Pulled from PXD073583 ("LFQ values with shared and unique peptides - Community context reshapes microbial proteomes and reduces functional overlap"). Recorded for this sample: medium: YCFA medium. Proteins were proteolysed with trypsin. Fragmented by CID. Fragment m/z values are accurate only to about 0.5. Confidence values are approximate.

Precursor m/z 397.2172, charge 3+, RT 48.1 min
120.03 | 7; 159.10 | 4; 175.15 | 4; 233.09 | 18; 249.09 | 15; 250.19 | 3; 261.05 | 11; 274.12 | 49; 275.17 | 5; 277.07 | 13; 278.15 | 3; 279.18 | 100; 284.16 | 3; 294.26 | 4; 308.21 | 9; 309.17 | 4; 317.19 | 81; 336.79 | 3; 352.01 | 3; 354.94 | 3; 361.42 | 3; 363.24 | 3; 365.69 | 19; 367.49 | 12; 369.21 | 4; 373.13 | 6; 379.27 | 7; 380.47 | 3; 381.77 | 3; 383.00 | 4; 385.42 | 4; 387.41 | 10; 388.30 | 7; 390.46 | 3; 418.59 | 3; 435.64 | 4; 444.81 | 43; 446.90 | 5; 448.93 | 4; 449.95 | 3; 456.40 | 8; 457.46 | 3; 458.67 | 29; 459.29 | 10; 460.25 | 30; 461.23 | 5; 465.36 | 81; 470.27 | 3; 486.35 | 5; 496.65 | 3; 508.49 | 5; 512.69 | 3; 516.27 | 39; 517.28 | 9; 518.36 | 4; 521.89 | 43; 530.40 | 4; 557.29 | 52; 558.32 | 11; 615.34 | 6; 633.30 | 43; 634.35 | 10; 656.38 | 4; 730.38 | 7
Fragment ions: 175.15 y1 | 274.12 y2 | 460.25 y3 | 557.29 y4 | 279.18 y4^2+ | 336.79 y5^2+ | 465.36 y7^2+ | 521.89 y8^2+ | 261.05 b2 | 633.30 b5 | 317.19 b5^2+ | 730.38 b6 | 365.69 b6^2+ | 458.67 b7^2+ | 308.21 b5-H2O^2+ | 233.09 a2 | 159.10 immonium W | 461.23 y3 M+1 | 558.32 y4 M+1 | 634.35 b5 M+1
Peptide call: FLKEDPWVR (99%)
Formula: C57H84N14O14; Mass error: +0.5 ppm; Intensity explained: 67%; Bonds covered: 7 of 8; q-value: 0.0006; Source protein: Oxaloacetate decarboxylase, alpha subunit (SAMN02745229_02299, A0A1M5ZJA4)